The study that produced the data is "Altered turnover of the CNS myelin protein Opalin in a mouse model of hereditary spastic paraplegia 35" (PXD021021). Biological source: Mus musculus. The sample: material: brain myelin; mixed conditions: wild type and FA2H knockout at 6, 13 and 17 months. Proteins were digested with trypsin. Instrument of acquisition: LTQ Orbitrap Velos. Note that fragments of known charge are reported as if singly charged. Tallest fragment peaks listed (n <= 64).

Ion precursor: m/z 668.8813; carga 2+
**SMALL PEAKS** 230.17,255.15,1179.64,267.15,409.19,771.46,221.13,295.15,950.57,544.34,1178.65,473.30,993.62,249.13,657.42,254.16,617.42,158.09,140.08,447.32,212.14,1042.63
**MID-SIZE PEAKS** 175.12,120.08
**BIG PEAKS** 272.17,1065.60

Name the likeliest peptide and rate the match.
1. FFNIAK[TMT6plex]DPR | very strong, 98%

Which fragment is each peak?
120.08 → imm. F
158.09 → y1-NH3
175.12 → y1
230.17 → intact tag
254.16 → y2-H2O
255.15 → y2-NH3
267.15 → a2
272.17 → y2
295.15 → b2
409.19 → b3
473.30 → int. K[TMT6plex]D
544.34 → int. AK[TMT6plex]D
657.42 → int. IAK[TMT6plex]D
950.57 → b6
1042.63 → y7
1065.60 → b7